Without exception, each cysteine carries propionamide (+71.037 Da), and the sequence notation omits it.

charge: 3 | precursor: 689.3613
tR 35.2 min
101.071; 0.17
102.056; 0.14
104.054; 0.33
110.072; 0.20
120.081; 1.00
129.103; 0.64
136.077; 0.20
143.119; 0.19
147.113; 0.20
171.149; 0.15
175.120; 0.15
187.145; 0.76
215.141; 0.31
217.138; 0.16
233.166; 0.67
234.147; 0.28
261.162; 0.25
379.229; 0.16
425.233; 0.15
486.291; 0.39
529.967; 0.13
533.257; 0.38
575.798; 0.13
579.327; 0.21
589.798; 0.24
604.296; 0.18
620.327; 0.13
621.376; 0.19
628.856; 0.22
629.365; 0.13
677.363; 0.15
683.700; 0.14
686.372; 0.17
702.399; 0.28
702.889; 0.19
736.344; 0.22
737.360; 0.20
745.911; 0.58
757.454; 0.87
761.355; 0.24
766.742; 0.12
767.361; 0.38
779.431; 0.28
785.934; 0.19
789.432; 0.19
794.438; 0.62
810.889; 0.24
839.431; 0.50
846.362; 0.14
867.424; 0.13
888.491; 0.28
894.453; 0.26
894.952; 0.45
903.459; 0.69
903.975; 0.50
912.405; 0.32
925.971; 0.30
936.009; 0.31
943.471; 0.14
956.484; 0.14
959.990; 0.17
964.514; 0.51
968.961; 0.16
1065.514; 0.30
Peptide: FLQTSHISEIMPDVLVSK + a sodium ion in place of a proton (+21.982 Da) (site open)
Certainty: probable
Protein match: Flavorubredoxin (SAMN02745219_01640, A0A1M6G5M6); Residues: 282-299
Fragment annotation:
101.07: imm(Q)
104.05: imm(M)
110.07: imm(H)
120.08: imm(F)
129.10: y1-H2O
147.11: y1
215.14: y4-NH3(2+)
233.17: a2
234.15: y2
261.16: b2
379.23: y7(2+)
533.26: b9(2+)
589.80: b10(2+)
620.33: y11(2+)
683.70: prec-NH3(3+)
757.45: y7
761.36: b13(2+)
810.89: b14(2+)
839.43: y15(2+)
867.42: b15(2+)
888.49: y8
894.45: y16-H2O(2+)
894.95: y16-NH3(2+)
903.46: y16(2+)
959.99: y17(2+)
1065.51: b9

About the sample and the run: Biological source: Desulfofundulus sp. TPOSR. Conditions of this sample: strain: TPOSR (DSM 110707); genome: GCF_011393055.1; material: cells; treatment: lactate (20 mM) as electron donor; time: mid-exponential phase. The digesting enzyme was trypsin. The measurements used Orbitrap Exploris 480 as the mass spectrometer and HCD for fragmentation.